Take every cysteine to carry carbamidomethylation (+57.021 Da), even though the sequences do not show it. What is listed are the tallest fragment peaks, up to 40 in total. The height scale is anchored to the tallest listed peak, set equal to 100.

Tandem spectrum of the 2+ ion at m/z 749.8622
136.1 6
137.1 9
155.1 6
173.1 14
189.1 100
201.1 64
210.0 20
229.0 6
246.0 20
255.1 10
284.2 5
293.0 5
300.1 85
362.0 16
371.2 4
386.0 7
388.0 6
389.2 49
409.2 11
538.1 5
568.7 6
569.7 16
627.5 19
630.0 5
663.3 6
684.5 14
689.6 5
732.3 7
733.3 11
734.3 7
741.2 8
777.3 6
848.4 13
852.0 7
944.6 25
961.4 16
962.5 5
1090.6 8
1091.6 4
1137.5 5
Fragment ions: 155.1 (y1 +K[+8.0142]), 284.2 (y2 +E), 663.3 (y5 +NK[+8.0142]E), 848.4 (y7 +NA), 961.4 (y8 +L), 1090.6 (y9 +E), 627.5 (y10++ +Y), 684.5 (y11++ +N), 246.0 (b2 +MN), 409.2 (b3 +Y), 538.1 (b4 +E), 137.1 (y1-H2O), 229.0 (b2-NH3), 136.1 (imm(Y)), 962.5 (y8 13C), 1091.6 (y9 13C)
Top hit: MNYELNANK[+8.0142]EEK[+8.0142] - firm, 99%
Modified residues: a heavy SILAC label on K9 and a heavy SILAC label on K12; Calculated monoisotopic mass: 1497.7104 Da; Bond coverage: 8 of 11; Protein: Uncharacterized membrane protein YGR026W (YGR026W, P53217); Precursor neutral mass: 1497.710 Da; Stretches of unproven order: N6-A7, N8-E10

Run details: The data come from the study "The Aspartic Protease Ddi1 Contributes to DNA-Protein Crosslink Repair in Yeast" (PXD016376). Sampled organism(s): Saccharomyces cerevisiae. Experimental condition: material: chromatin fraction. Proteolysis: trypsin. Fragmentation was carried out by HCD, with Orbitrap Fusion as the instrument. Fragment masses are of low resolution, good to about 0.5 m/z.